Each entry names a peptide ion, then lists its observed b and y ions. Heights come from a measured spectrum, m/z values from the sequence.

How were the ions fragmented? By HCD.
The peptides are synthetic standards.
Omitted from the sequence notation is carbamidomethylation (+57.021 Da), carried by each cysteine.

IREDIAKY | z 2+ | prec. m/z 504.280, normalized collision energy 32
m/z:182.081 I:11 label:y1; m/z:257.635 I:1 label:b4²⁺
m/z:270.192 I:2 label:b2; m/z:310.176 I:17 label:y2
m/z:381.213 I:2 label:y3; m/z:399.235 I:1 label:b3
m/z:494.297 I:2 label:y4; m/z:514.262 I:62 label:b4
m/z:627.346 I:47 label:b5; m/z:698.383 I:100 label:b6
m/z:826.478 I:18 label:b7

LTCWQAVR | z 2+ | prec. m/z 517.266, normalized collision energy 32
m/z:175.119 I:45 label:y1; m/z:215.139 I:29 label:b2
m/z:274.187 I:8 label:y2; m/z:345.224 I:28 label:y3
m/z:375.170 I:5 label:b3; m/z:410.200 I:25 label:y6²⁺
m/z:460.724 I:7 label:y7²⁺; m/z:473.283 I:49 label:y4
m/z:659.362 I:82 label:y5; m/z:819.393 I:100 label:y6
m/z:920.441 I:37 label:y7

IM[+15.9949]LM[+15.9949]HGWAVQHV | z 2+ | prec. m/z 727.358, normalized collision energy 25
m/z:255.145 I:96 label:y2; m/z:261.127 I:27 label:b2
m/z:374.211 I:22 label:b3; m/z:383.204 I:28 label:y3
m/z:482.272 I:13 label:y4; m/z:521.246 I:16 label:b4
m/z:553.309 I:22 label:y5; m/z:597.298 I:32 label:y10²⁺
m/z:658.305 I:17 label:b5; m/z:668.818 I:100 label:b11²⁺
m/z:670.816 I:20 label:y11²⁺; m/z:796.410 I:32 label:y7
m/z:933.469 I:24 label:y8; m/z:972.443 I:14 label:b8
m/z:1071.511 I:47 label:b9; m/z:1193.588 I:27 label:y10
m/z:1199.570 I:68 label:b10

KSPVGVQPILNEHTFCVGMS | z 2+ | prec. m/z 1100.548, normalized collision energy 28
m/z:216.134 I:11 label:b2; m/z:393.180 I:6 label:y4
m/z:412.255 I:29 label:b4; m/z:469.277 I:7 label:b5
m/z:553.211 I:26 label:y5; m/z:568.345 I:55 label:b6
m/z:696.404 I:91 label:b7; m/z:700.279 I:12 label:y6
m/z:700.388 I:11 label:b13²⁺; m/z:750.912 I:39 label:b14²⁺
m/z:824.446 I:32 label:b15²⁺; m/z:904.462 I:91 label:b16²⁺
m/z:906.541 I:25 label:b9; m/z:938.386 I:29 label:y8
m/z:953.996 I:96 label:b17²⁺; m/z:982.507 I:81 label:b18²⁺
m/z:992.985 I:80 label:y18²⁺; m/z:1019.625 I:18 label:b10
m/z:1036.501 I:22 label:y19²⁺; m/z:1048.027 I:100 label:b19²⁺
m/z:1067.428 I:10 label:y9; m/z:1133.668 I:7 label:b11
m/z:1181.471 I:22 label:y10; m/z:1262.710 I:11 label:b12
m/z:1294.555 I:18 label:y11; m/z:1399.769 I:16 label:b13
m/z:1504.692 I:30 label:y13

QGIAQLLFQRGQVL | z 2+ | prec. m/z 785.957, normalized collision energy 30
m/z:186.087 I:36 label:b2; m/z:231.170 I:15 label:y2
m/z:299.171 I:74 label:b3; m/z:370.208 I:38 label:b4
m/z:498.267 I:11 label:b5; m/z:572.352 I:25 label:y5
m/z:578.335 I:4 label:b10²⁺; m/z:606.846 I:4 label:b11²⁺
m/z:611.351 I:14 label:b6; m/z:670.875 I:17 label:b12²⁺
m/z:700.410 I:34 label:y6; m/z:720.410 I:13 label:b13²⁺
m/z:724.435 I:6 label:b7; m/z:847.478 I:94 label:y7
m/z:871.504 I:6 label:b8; m/z:960.562 I:100 label:y8
m/z:1073.647 I:78 label:y9; m/z:1155.663 I:4 label:b10
m/z:1201.705 I:43 label:y10; m/z:1212.685 I:6 label:b11
m/z:1272.742 I:69 label:y11; m/z:1340.743 I:4 label:b12
m/z:1385.826 I:5 label:y12

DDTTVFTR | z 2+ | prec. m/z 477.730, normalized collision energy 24
m/z:175.119 I:8 label:y1; m/z:231.061 I:48 label:b2
m/z:261.655 I:1 label:y4²⁺; m/z:276.167 I:14 label:y2
m/z:312.179 I:3 label:y5²⁺; m/z:332.109 I:18 label:b3
m/z:362.703 I:9 label:y6²⁺; m/z:423.235 I:100 label:y3
m/z:433.157 I:5 label:b4; m/z:522.303 I:87 label:y4
m/z:532.225 I:3 label:b5; m/z:623.351 I:87 label:y5
m/z:724.399 I:58 label:y6

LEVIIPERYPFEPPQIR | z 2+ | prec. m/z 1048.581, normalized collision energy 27
m/z:175.119 I:9 label:y1; m/z:243.134 I:5 label:b2
m/z:342.202 I:11 label:b3; m/z:455.286 I:13 label:b4
m/z:568.370 I:3 label:b5; m/z:610.367 I:100 label:y5
m/z:651.851 I:17 label:y10²⁺; m/z:764.899 I:6 label:y12²⁺
m/z:927.517 I:30 label:y15²⁺; m/z:983.531 I:6 label:y8
m/z:1113.630 I:2 label:b9; m/z:1146.594 I:5 label:y9
m/z:1486.794 I:60 label:b12; m/z:1528.791 I:3 label:y12
m/z:1808.958 I:2 label:b15; m/z:1922.042 I:3 label:b16